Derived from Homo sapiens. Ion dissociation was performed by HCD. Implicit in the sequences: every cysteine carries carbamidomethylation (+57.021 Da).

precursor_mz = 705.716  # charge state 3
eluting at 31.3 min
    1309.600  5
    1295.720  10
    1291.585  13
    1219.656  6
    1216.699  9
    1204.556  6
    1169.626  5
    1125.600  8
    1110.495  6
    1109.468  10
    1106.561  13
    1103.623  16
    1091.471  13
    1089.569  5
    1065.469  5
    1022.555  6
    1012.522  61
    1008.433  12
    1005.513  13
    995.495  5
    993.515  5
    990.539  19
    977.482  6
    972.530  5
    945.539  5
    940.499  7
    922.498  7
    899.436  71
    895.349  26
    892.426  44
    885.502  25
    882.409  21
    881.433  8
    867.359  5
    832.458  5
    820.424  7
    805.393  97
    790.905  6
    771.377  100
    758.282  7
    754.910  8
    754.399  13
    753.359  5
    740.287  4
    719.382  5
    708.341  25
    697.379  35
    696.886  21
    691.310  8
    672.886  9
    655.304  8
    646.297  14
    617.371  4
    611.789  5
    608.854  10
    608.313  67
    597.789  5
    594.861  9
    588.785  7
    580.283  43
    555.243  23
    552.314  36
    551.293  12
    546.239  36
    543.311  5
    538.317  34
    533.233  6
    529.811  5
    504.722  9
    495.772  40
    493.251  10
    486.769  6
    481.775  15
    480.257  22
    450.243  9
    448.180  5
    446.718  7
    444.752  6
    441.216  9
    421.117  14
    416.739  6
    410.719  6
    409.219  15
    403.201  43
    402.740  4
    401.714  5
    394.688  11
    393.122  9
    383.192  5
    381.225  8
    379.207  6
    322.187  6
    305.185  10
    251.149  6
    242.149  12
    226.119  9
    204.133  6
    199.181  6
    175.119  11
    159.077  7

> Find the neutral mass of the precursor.
2114.126 Da, i.e. (m/z − 1.00728) × 3.

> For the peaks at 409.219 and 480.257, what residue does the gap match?
Difference 71.038, in line with alanine (A) (residue mass 71.037).

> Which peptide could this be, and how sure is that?
* SALHAKPN(+0.98)GLILQYGTAGFR (99%)

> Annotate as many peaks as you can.
ion	m/z
y1 +R	175.119
y2 +F	322.187
y3 +G	379.207
y4 +A	450.243
y5 +T	551.293
y6 +G	608.313
y7 +Y	771.377
y8 +Q	899.436
y9 +L	1012.522
y10 +I	1125.600
y12 +GL	1295.720
y14++ +PN(+0.98)	754.399
y17++ +HAK	922.498
b2 +SA	159.077
b4 +LH	409.219
b5 +A	480.257
b8 +KPN(+0.98)	820.424
b8++	410.719
b10 +GL	990.539
b10++	495.772
b11 +I	1103.623
b11++	552.314
b12 +L	1216.699
b12++	608.854
b13++ +Q	672.886
y7-H2O	753.359
y8-H2O	881.433
y8-NH3	882.409
y8-H2O++	441.216
y9-NH3	995.495
b8-H2O++	401.714
b10-H2O	972.530
b10-H2O++	486.769
b11-H2O++	543.311
a4	381.225
int(LQ)	242.149
int(LH)	251.149
int(PN(+0.98)GL)	383.192

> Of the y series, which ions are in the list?
y1, y2, y3, y4, y5, y6, y7, y8, y9, y10, y12, y14 and y17.